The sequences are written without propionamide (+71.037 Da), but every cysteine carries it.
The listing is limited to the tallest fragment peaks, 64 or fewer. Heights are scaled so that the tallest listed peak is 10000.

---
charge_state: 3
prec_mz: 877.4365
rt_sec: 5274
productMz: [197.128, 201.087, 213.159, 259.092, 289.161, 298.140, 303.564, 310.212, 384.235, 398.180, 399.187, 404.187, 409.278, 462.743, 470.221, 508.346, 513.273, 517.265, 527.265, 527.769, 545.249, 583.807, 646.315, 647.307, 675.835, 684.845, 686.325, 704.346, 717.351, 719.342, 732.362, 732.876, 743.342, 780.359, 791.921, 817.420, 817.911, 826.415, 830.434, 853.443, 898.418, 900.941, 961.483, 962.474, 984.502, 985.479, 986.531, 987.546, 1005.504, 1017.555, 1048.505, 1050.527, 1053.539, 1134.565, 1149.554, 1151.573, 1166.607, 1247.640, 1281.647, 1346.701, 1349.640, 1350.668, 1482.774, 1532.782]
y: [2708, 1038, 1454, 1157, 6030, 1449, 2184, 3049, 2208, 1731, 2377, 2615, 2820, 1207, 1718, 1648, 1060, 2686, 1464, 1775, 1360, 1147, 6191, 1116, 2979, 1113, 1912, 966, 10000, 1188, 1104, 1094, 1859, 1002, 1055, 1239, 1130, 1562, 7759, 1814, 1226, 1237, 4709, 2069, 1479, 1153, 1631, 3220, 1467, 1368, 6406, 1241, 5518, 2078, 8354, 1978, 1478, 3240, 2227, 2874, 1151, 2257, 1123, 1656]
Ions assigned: 289.161 y3, 404.187 y4, 517.265 y5, 646.315 y6, 717.351 y7, 830.434 y8, 961.483 y9, 1048.505 y10, 1149.554 y11, 384.235 b4, 853.443 b9, 462.743 b10 2+, 1053.539 b11, 527.265 b11 2+, 1166.607 b12, 583.807 b12 2+, 1281.647 b13, 684.845 b14 2+, 791.921 b16 2+, 900.941 b18 2+, 1350.668 b14-H2O, 675.835 b14-H2O 2+, 732.876 b15-NH3 2+, 826.415 b17-H2O 2+, 984.502 b20-NH3 2+, 201.087 int(AE), 470.221 int(PGSLD), 527.769 b11 2+ isotope
Top hit: GGLRPGSLDAEIDSLTSMLAELDGGR, 90%
Calculated monoisotopic mass: 2629.3017 Da; Precursor error: -5.3 ppm; Share of listed intensity explained: 59%; Bond coverage: 16 of 25; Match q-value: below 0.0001; Protein: Thyroid receptor-interacting protein 6 (TRIP6, Q3SX26)

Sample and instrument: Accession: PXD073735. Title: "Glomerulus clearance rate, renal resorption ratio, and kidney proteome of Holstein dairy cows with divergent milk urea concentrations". Sample: Bos taurus. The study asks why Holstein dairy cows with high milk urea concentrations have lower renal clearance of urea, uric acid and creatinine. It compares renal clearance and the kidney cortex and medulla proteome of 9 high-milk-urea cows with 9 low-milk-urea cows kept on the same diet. The sample: strain: German Holstein; material: kidney cortex and medulla; medium: total mixed ration, 15% crude protein. Peptides were generated by digestion with trypsin. Spectra from Q Exactive HF.